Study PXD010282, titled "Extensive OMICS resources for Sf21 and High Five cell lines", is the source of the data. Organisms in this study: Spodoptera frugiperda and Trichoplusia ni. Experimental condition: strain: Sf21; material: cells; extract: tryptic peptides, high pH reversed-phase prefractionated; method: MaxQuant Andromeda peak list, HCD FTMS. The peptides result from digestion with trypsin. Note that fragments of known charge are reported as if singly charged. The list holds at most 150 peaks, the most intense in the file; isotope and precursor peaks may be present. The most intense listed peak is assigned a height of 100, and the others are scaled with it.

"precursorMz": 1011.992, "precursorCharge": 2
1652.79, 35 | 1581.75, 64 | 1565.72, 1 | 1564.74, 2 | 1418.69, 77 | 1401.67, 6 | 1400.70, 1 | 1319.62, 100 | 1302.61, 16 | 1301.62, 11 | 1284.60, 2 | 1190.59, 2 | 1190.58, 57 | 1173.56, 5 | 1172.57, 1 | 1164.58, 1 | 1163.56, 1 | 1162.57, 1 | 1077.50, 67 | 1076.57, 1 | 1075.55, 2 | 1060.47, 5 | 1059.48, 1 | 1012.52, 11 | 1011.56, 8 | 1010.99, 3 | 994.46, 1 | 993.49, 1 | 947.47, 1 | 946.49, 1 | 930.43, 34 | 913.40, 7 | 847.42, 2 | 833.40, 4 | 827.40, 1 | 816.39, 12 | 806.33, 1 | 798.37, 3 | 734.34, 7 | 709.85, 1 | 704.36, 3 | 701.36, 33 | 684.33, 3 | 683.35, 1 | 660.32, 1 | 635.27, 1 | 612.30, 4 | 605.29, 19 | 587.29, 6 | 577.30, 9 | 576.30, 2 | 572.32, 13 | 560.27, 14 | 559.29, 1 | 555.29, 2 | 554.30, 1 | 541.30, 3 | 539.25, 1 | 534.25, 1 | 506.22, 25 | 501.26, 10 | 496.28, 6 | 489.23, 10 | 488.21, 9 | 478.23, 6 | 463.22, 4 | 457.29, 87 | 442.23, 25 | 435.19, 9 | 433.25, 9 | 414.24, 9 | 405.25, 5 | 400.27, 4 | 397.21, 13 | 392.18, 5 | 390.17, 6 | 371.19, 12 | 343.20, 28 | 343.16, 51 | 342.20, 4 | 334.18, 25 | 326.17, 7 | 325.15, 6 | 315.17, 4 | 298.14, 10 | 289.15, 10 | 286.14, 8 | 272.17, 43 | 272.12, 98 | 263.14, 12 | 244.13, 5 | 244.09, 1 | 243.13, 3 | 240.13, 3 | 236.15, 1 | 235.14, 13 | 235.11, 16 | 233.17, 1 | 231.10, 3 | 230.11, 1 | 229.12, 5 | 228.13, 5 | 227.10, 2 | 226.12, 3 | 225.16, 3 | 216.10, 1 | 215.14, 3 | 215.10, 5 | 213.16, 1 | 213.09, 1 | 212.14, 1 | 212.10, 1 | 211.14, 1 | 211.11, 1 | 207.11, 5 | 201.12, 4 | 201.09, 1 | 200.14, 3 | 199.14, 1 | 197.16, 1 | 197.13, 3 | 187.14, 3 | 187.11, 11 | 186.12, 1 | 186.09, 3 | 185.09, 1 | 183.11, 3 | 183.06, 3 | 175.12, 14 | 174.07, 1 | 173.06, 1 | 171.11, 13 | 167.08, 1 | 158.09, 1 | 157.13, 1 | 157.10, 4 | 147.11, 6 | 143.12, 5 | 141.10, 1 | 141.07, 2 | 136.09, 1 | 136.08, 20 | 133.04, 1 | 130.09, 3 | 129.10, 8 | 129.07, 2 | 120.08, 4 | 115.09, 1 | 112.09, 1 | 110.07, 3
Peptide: VGDVAYVELFNDEN[Deamidated]GKPR
Probability correct: 99%
Mods: deamidation on N14
Calculated mass: 2021.9694 Da
Bond coverage: 16 of 17
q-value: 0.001
Measured neutral mass: 2021.969 Da
Fragment assignments: 175.12 y1, 272.17 y2, 400.27 y3, 457.29 y4, 572.32 y5, 701.36 y6, 816.39 y7, 930.43 y8, 1077.50 y9, 539.25 y9^2, 1190.58 y10, 1319.62 y11, 660.32 y11^2, 1418.69 y12, 709.85 y12^2, 1581.75 y13, 1652.79 y14, 157.10 b2, 272.12 b3, 371.19 b4, 442.23 b5, 605.29 b6, 704.36 b7, 833.40 b8, 946.49 b9, 158.09 y1-NH3, 555.29 y5-NH3, 683.35 y6-H2O, 684.33 y6-NH3, 798.37 y7-H2O, 913.40 y8-NH3, 1059.48 y9-H2O, 1060.47 y9-NH3, 1172.57 y10-H2O, 1173.56 y10-NH3, 1301.62 y11-H2O, 1302.61 y11-NH3, 1401.67 y12-NH3, 587.29 b6-H2O, 1075.55 b10-H2O, 129.10 a2, 244.13 a3, 343.20 a4, 414.24 a5, 577.30 a6, 143.12 internal VA-CO, 171.11 internal VA, 173.06 internal GD, 186.12 internal GK, 187.11 internal DV-CO, 201.12 internal VE-CO, 207.11 internal AY-CO, 211.11 internal VE-H2O, 215.10 internal DV, 215.14 internal EL-CO, 229.12 internal VE, 235.11 internal AY, 235.14 internal YV-CO, 243.13 internal EL, 263.14 internal YV, 286.14 internal DVA, 334.18 internal VAY, 342.20 internal VEL, 343.16 internal GDVA, 392.18 internal YVE, 433.25 internal VAYV, 463.22 internal AYVE, 112.09 immonium R-NH3, 120.08 immonium F, 136.08 immonium Y, 236.15 internal YV-CO iso1